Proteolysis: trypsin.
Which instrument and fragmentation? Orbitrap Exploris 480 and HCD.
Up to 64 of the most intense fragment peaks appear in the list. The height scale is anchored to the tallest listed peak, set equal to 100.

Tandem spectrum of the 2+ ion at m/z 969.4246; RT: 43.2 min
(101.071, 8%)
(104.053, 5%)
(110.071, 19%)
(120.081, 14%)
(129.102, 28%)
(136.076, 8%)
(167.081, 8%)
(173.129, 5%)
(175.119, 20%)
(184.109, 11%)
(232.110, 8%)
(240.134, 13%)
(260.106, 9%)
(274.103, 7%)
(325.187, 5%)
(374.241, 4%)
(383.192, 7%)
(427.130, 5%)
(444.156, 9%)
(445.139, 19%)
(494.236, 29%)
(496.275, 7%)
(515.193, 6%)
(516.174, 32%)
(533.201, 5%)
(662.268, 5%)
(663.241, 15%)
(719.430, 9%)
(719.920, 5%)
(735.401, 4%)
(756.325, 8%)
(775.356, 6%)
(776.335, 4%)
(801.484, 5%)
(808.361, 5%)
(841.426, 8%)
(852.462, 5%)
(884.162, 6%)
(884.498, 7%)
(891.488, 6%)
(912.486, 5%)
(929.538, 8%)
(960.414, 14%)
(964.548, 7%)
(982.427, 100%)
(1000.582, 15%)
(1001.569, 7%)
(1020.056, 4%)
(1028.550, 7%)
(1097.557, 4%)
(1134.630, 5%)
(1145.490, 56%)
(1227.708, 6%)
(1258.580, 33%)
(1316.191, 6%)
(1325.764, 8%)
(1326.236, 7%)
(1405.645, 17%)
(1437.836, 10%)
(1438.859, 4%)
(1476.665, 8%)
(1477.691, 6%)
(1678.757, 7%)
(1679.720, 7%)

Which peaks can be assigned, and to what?
175.119,y1
494.236,y4
756.325,y6
982.427,y8
1145.490,y9
1258.580,y10
1405.645,y11
1476.665,y12
260.106,b2
533.201,b5
444.156,b4-H2O
445.139,b4-NH3
515.193,b5-H2O
516.174,b5-NH3
663.241,b6-NH3
776.335,b7-NH3
101.071,a1
232.110,a2
960.414,precursor-H2O^2
274.103,internal SDA
104.053,M immonium
120.081,F immonium
136.076,Y immonium

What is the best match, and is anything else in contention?
QMSDAFLYPEFDGFDR (prob. 99%)
Likely interfering peptide: EKPEGVIVQFGGQTPLNIAQALKDAGVK, 3+, precursor 969.87. Ions: y4 374.241, y8 801.484, y9 929.538, y10 1000.582, y12 1227.708, y14 1437.836